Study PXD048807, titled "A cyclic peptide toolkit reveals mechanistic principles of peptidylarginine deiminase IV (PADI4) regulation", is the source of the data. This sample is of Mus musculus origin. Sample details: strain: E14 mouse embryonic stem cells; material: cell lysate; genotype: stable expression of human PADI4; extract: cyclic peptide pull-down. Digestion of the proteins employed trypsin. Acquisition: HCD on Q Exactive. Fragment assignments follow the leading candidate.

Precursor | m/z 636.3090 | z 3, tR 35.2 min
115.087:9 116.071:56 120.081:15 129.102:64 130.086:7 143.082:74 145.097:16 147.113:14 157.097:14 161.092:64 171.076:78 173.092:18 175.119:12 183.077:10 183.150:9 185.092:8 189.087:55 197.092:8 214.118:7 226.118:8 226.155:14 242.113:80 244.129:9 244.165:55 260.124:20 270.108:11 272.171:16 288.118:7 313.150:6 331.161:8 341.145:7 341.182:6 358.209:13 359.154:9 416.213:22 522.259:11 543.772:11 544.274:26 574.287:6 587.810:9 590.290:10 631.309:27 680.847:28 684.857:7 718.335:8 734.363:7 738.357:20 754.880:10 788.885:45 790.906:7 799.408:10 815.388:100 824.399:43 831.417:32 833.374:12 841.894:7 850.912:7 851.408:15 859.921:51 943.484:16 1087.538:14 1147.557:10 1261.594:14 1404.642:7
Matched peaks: y1 147.113 | y2 244.165 | y3 358.209 | y4++ 244.129 | y5 574.287 | y6 631.309 | y7 718.335 | y8 815.388 | y9 943.484 | y13++ 680.847 | y14++ 738.357 | y15++ 788.885 | y16++ 824.399 | y17++ 859.921 | b2 189.087 | b3 260.124 | b4 331.161 | y1-H2O 129.102 | y1-NH3 130.086 | y2-H2O 226.155 | y3-NH3 341.182 | y17-H2O++ 850.912 | y17-NH3++ 851.408 | b2-H2O 171.076 | b3-H2O 242.113 | b4-H2O 313.150 | a2 161.092 | AA-CO internal 115.087 | AA internal 143.082 | TA-CO internal 145.097 | PS-CO internal 157.097 | TA internal 173.092 | PS internal 185.092 | VN internal 214.118 | ATD-H2O internal 270.108 | ATD internal 288.118 | ENP internal 341.145 | AATD internal 359.154 | Imm-F 120.081
Interpretation: STAATDVNGFKPSGSENPK 99%
Mods: none
Molecular formula: C80H127N23O31
Monoisotopic mass: 1905.9068 Da
Precursor mass error: -0.9 ppm
Bond coverage: 14 of 18
Organism: Mus musculus
Observed mass: 1905.905 Da
Order not fixed by the main ion series: S1-T2, V7-F10